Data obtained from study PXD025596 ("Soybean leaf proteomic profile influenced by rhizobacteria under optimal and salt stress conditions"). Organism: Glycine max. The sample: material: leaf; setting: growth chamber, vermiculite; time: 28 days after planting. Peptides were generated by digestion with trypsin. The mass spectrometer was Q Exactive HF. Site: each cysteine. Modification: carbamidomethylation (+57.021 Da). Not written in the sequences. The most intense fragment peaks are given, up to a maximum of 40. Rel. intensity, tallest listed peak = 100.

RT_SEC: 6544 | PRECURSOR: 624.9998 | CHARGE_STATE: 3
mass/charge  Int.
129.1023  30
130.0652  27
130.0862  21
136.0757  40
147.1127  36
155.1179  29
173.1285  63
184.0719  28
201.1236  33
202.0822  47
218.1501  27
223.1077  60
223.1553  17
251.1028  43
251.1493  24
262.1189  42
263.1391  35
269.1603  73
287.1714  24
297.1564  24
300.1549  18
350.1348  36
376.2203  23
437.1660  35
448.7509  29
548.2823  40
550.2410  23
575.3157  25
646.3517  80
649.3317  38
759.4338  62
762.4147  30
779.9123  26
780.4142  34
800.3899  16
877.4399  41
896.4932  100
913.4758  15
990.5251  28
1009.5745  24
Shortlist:
* GGSISYADLIHIAAQSAAK (0.99)
Calculated mass: 1871.9741 Da; Mass error: +1.8 ppm; Bond coverage: 10 of 18; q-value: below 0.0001; Source protein: Plant heme peroxidase family profile domain-containing protein (LOC100799504, I1JGV6); Protein positions: 172-190; Taxon: Glycine max; Observed mass: 1871.978 Da
Fragment annotation: 129.1023 = y1-H2O, 130.0862 = y1-NH3, 136.0757 = immonium Y, 147.1127 = y1, 184.0719 = b3-H2O, 201.1236 = y2-NH3, 202.0822 = b3, 218.1501 = y2, 223.1077 = int. SY-CO, 223.1553 = int. IH-CO, 251.1028 = int. SY, 251.1493 = int. IH, 297.1564 = b4-H2O, 300.1549 = int. ADL, 350.1348 = int. YAD, 376.2203 = y4, 437.1660 = int. SYAD, 448.7509 = y9^2+, 575.3157 = y6, 646.3517 = y7, 759.4338 = y8, 779.9123 = y15^2+, 780.4142 = y15^2+ M+1, 896.4932 = y9, 1009.5745 = y10